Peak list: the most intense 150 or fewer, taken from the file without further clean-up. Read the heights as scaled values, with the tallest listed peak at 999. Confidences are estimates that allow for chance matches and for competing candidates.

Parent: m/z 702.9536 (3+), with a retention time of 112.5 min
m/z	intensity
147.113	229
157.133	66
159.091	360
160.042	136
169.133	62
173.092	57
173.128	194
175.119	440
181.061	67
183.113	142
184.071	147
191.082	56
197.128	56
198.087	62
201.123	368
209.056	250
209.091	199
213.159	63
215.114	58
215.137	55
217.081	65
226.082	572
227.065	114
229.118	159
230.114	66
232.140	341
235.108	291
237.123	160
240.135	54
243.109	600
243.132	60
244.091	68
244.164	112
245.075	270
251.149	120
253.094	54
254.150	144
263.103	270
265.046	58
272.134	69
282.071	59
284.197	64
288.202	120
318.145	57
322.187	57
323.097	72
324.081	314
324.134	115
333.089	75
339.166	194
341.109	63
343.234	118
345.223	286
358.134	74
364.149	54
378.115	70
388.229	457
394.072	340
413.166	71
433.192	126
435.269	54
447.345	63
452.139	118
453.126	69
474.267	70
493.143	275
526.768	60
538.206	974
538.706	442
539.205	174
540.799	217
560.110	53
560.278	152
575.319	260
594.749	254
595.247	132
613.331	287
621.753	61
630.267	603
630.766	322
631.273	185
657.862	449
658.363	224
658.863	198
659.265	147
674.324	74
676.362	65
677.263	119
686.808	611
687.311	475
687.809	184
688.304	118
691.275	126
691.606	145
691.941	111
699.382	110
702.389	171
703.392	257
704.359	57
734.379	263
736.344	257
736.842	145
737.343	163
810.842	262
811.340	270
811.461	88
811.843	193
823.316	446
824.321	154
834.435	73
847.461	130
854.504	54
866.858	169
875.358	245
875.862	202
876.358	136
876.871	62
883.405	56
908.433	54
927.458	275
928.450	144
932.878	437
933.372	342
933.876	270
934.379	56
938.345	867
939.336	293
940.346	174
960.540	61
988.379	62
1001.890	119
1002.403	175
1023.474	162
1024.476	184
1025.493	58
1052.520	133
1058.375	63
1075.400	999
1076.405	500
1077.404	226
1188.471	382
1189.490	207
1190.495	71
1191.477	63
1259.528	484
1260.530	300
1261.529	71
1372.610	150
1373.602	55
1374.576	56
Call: NQDEC[+45.9877]VIALHDC[+45.9877]NGDVNR, secure
Modified residues: methylthio (MMTS) blocking on C5 and methylthio (MMTS) blocking on C12 | Bond coverage: 14 of 17 | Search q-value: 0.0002 | Protein's organism: Homo sapiens | Measured neutral mass: 2105.839 Da | Order not fixed by the main ion series: N1-Q2, G14-D15, V16-N17
Fragment matches:
| m/z | ion |
|---|---|
| 175.119 | y1 |
| 213.159 | int VI |
| 215.114 | a2 |
| 217.081 | int DE-CO |
| 226.082 | b2-NH3 |
| 227.065 | int DE-H2O |
| 243.109 | b2 |
| 244.091 | int QD |
| 245.075 | int DE |
| 251.149 | int LH |
| 253.094 | int HD |
| 272.134 | y2-NH3 |
| 284.197 | int VIA |
| 322.187 | int ALH |
| 341.109 | b3-NH3 |
| 358.134 | b3 |
| 378.115 | int EC[+45.9877]V |
| 388.229 | y3 |
| 394.072 | int DEC[+45.9877] |
| 433.192 | int C[+45.9877]VIA |
| 435.269 | int IALH |
| 493.143 | int DEC[+45.9877]V |
| 538.206 | y9^2 |
| 538.706 | y9^2+i |
| 539.205 | y9^2+2i |
| 560.278 | y5 |
| 594.749 | y10^2 |
| 595.247 | y10^2+i |
| 621.753 | y11-NH3^2 |
| 630.267 | y11^2 |
| 630.766 | y11^2+i |
| 631.273 | y11^2+2i |
| 674.324 | y6 |
| 686.808 | y12^2 |
| 687.311 | y12^2+i |
| 687.809 | y12^2+2i |
| 736.344 | y13^2 |
| 736.842 | y13^2+i |
| 737.343 | y13^2+2i |
| 810.842 | y14^2 |
| 811.340 | y14^2+i |
| 811.843 | y14^2+2i |
| 823.316 | y7 |
| 824.321 | y7+i |
| 866.858 | y15-NH3^2 |
| 875.358 | y15^2 |
| 875.862 | y15^2+i |
| 876.358 | y15^2+2i |
| 932.878 | y16^2 |
| 933.372 | y16^2+i |
| 933.876 | y16^2+2i |
| 934.379 | y16^2+3i |
| 938.345 | y8 |
| 988.379 | y17-NH3^2 |
| 1058.375 | y9-NH3 |
| 1075.400 | y9 |
| 1076.405 | y9+i |
| 1077.404 | y9+2i |
| 1259.528 | y11 |
| 1260.530 | y11+i |
| 1261.529 | y11+2i |
| 1372.610 | y12 |

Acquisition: Sample from Homo sapiens. The study identifies PHF3 as a reader of the phosphorylated RNA polymerase II C-terminal domain and a regulator of transcription and mRNA stability. This dataset maps the PHF3 interactome: FLAG-tagged PHF3 was transiently expressed in HEK293T cells and immunoprecipitated with anti-FLAG beads, with empty-vector immunoprecipitations as controls, across several independent experiments. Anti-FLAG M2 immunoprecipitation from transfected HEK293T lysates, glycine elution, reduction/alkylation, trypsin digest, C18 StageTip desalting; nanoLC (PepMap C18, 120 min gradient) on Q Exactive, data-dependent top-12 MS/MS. Conditions of this sample: strain: HEK293T; material: cells (anti-FLAG immunoprecipitate); time: 48 h after transfection; extract: glycine eluate, trypsin digest. Cleavage enzyme: trypsin. For these measurements the instrument was Q Exactive and fragmentation was done by HCD.